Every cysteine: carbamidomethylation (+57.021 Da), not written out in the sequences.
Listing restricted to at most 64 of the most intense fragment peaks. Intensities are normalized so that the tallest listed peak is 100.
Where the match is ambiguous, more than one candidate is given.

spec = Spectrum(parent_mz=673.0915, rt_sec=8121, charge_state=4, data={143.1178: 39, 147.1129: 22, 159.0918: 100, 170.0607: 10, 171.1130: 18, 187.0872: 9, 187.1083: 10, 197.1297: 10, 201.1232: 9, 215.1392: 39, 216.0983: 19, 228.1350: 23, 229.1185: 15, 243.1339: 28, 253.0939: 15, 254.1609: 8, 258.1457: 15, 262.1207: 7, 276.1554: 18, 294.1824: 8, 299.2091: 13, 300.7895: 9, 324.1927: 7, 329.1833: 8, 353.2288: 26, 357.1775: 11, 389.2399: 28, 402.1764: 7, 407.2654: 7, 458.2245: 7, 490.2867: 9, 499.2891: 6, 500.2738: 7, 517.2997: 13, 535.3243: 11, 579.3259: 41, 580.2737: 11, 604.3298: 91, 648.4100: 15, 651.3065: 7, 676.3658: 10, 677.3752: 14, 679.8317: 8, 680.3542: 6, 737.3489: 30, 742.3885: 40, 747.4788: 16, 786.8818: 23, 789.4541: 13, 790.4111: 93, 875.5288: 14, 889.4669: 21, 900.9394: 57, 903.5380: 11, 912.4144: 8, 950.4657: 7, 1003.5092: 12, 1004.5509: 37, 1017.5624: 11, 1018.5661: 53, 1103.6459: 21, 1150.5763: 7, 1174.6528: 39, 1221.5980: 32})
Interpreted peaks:
- 147.1129: y1 +K
- 276.1554: y2 +E
- 389.2399: y3 +L
- 517.2997: y4 +Q
- 604.3298: y5 +S
- 790.4111: y6 +W
- 254.1609: b2 +RP
- 353.2288: b3 +V
- 579.3259: b5 +PE
- 742.3885: b6 +Y
- 889.4669: b7 +F
- 1003.5092: b8 +N
- 1150.5763: b9 +F
- 1221.5980: b10 +A
- 679.8317: b11++ +H
- 737.3489: b12++ +D
- 786.8818: b13++ +V
- 900.9394: b15++ +LD
- 950.4657: b16++ +V
- 258.1457: y2-H2O
- 499.2891: y4-H2O
- 500.2738: y4-NH3
- 197.1297: int PV
- 201.1232: int LD-CO
- 215.1392: int LE-CO
- 216.0983: int SQ
- 229.1185: int LD
- 243.1339: int LE
- 253.0939: int HD
- 262.1207: int FN
- 294.1824: int PVP
- 329.1833: int SQL
- 402.1764: int WSQ
- 458.2245: int SQLE
- 159.0918: immonium W
Matches:
1) RPVPEYFNFAHDVLDVWSQLEK (almost certain, 99%)
Elemental formula: C126H181N31O35 | Error: +1.2 ppm | Bond coverage: 18 of 21 | Precursor neutral mass: 2688.337 Da

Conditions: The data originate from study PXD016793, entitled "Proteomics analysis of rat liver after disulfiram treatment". This sample is of Rattus norvegicus origin. The sample: strain: Sprague-Dawley; material: liver; treatment: none (standard diet alone); dose: 0 mg/kg body weight; medium: standard diet; time: 12 weeks. Digested with trypsin. The spectra come from Q Exactive, and fragmentation was by HCD.